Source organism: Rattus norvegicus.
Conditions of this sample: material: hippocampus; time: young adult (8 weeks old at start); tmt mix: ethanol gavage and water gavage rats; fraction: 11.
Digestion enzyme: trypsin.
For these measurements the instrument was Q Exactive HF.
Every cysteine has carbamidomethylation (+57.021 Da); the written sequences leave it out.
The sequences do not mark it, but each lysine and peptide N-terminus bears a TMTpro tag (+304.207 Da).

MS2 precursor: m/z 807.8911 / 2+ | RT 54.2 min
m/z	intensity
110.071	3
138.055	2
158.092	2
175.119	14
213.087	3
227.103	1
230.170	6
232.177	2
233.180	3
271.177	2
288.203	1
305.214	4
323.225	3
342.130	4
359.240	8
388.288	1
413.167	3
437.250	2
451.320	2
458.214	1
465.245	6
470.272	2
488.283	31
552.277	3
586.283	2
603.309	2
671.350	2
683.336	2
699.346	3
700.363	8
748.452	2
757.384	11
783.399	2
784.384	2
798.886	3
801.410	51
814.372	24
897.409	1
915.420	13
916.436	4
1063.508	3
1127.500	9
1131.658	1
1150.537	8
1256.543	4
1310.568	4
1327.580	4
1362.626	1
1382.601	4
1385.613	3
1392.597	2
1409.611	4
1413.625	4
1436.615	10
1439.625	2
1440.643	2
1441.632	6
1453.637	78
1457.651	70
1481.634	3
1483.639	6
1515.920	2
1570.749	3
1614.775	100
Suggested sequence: CSFDTPDEAIR (near certain)
Mods: only the fixed ones
Formula: C62[13C]7H108N16[15N]2O24S
Monoisotopic mass: 1613.7680 Da
Precursor mass error: -0.2 ppm
Bonds covered: 10 of 10
Neutral mass: 1613.768 Da
Order not fixed by the main ion series: none
Labelled peaks:
m/z 158.092: y1-NH3
m/z 175.119: y1
m/z 271.177: y2-NH3
m/z 288.203: y2
m/z 305.214: whole tag
m/z 342.130: int(PDE)
m/z 359.240: y3
m/z 413.167: int(PDEA)
m/z 437.250: a1
m/z 465.245: b1
m/z 470.272: y4-H2O
m/z 488.283: y4
m/z 552.277: b2
m/z 586.283: y5-NH3
m/z 603.309: y5
m/z 671.350: a3
m/z 683.336: y6-NH3
m/z 699.346: b3
m/z 700.363: y6
m/z 783.399: y7-H2O
m/z 784.384: y7-NH3
m/z 798.886: p-H2O^2
m/z 801.410: y7
m/z 814.372: b4
m/z 897.409: b5-H2O
m/z 915.420: b5
m/z 916.436: y8
m/z 1063.508: y9
m/z 1127.500: b7
m/z 1150.537: y10
m/z 1256.543: b8
m/z 1327.580: b9
m/z 1614.775: p